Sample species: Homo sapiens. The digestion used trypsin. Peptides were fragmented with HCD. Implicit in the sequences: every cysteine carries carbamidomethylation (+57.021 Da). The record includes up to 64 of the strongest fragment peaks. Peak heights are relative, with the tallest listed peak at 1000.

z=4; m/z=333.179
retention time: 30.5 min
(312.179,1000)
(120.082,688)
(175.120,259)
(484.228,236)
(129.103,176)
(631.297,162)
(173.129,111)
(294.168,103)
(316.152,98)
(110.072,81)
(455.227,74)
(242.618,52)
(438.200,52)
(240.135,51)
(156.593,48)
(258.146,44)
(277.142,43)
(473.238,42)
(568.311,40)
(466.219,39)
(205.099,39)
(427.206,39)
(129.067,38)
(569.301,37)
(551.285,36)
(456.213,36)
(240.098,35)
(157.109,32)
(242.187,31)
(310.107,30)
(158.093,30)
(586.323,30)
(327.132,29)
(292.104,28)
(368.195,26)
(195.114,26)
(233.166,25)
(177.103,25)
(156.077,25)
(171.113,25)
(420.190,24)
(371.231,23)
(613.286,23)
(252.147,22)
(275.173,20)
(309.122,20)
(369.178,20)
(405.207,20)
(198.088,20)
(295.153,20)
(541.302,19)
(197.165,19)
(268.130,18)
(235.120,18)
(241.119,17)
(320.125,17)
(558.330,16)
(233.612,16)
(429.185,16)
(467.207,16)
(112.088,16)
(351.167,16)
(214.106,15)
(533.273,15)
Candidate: LKEQSIFGDHR
Estimated confidence: very strong
Mods: none
Explained intensity: 75%
Bond coverage: 8 of 10
Protein match: Drebrin (DBN1, Q16643)
Taxon: Homo sapiens
Measured neutral mass: 1328.687 Da
Assignments:
  110.07 H immonium
  112.09 R-17 immonium
  120.08 F immonium
  156.59 y2^2
  157.11 y1-18
  158.09 y1-17
  175.12 y1
  205.10 y3-18^2
  214.11 y3^2
  233.61 y4-18^2
  240.14 internal KE-18
  242.19 b2
  242.62 y4^2
  258.15 internal KE
  294.17 y2-18
  295.15 y2-17
  312.18 y2
  316.15 y5^2
  320.13 internal FGD
  371.23 b3
  427.21 y3
  466.22 y4-18
  467.21 y4-17
  473.24 internal KEQS
  484.23 y4
  558.33 a5
  568.31 b5-18
  569.30 b5-17
  586.32 b5
  613.29 y5-18
  631.30 y5